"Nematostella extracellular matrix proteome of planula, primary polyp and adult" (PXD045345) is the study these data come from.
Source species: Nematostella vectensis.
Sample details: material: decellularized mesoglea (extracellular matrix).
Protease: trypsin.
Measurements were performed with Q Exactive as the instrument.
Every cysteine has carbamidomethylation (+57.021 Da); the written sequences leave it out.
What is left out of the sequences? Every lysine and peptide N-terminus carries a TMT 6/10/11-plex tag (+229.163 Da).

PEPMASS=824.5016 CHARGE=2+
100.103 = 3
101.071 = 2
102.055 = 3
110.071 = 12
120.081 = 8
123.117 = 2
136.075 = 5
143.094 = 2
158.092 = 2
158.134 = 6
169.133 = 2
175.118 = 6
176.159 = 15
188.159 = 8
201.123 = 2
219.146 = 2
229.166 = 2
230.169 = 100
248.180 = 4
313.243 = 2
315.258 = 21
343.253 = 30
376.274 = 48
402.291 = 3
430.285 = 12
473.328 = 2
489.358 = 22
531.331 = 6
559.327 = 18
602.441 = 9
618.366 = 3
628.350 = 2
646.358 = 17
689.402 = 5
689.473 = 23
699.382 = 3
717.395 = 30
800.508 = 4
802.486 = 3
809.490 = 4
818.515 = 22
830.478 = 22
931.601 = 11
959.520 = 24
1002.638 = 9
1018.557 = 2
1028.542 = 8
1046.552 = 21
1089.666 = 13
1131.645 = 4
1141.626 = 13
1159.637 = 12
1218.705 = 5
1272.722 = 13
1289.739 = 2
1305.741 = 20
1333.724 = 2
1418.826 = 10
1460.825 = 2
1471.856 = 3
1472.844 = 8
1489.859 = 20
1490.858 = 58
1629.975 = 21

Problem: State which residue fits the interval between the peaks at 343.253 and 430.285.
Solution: With a residue mass of 87.032, serine (S) matches the gap of 87.032.

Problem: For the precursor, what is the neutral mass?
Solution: Applying (m/z − 1.00728) × 2 yields 1646.989 Da.

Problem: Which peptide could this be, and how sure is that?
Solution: LSESAIESLLK
Certainty: 99%

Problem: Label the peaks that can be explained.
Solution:
Imm-E 102.055
SL internal 201.123
tag ion 230.169
a1 315.258
b1 343.253
y1 376.274
a2 402.291
b2 430.285
y2 489.358
a3 531.331
b3 559.327
y3 602.441
a4 618.366
b4-H2O 628.350
b4 646.358
a5 689.402
y4 689.473
b5-H2O 699.382
b5 717.395
y5-H2O 800.508
a6 802.486
y5 818.515
b6 830.478
y6 931.601
b7 959.520
y7 1002.638
a8 1018.557
b8-H2O 1028.542
b8 1046.552
y8 1089.666
a9 1131.645
b9-H2O 1141.626
b9 1159.637
y9 1218.705
b10 1272.722
y10 1305.741

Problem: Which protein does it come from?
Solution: Uncharacterized protein (NEMVEDRAFT_v1g171940, A7SLQ1), residues 611 to 621.

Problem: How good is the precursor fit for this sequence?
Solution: Calculation gives m/z 824.5003, hence an error of +1.6 ppm.

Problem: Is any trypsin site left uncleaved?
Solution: No.

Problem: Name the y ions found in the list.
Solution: y1, y2, y3, y4, y5, y6, y7, y8, y9 and y10.